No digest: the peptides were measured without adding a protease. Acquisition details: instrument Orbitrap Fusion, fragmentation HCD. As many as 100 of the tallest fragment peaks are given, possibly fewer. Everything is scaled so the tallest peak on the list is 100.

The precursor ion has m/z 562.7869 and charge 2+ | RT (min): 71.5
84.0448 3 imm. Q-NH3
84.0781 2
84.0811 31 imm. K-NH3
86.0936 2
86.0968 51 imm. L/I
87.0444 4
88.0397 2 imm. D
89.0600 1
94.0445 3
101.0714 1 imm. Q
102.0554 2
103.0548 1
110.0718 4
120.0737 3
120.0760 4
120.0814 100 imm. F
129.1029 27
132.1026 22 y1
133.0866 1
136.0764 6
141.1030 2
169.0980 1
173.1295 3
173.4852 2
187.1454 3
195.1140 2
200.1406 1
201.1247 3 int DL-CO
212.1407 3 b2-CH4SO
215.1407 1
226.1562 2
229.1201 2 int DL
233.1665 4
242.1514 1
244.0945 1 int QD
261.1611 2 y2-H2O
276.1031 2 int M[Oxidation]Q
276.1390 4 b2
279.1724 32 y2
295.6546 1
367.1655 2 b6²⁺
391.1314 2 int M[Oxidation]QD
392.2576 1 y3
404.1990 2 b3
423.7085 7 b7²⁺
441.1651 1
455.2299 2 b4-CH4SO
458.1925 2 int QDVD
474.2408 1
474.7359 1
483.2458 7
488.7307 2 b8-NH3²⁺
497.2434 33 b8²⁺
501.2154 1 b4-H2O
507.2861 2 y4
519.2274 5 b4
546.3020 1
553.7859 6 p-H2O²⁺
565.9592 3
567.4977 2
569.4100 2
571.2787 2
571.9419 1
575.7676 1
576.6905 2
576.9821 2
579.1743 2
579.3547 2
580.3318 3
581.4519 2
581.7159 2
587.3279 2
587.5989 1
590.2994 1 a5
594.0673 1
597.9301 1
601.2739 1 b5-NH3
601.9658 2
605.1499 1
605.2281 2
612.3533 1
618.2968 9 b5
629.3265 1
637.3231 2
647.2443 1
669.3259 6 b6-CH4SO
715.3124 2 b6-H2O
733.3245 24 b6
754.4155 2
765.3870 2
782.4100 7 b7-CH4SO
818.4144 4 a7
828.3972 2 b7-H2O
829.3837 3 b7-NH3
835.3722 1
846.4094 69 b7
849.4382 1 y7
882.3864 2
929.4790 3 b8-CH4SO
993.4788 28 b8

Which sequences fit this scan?
KM[Oxidation]QDVDLFI (confidence 99%)

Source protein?
O-phosphoseryl-tRNA(Sec) selenium transferase (SEPSECS, Q9HD40), residues 443 to 451.

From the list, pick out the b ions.
b2, b3, b4, b5, b6, b7 and b8.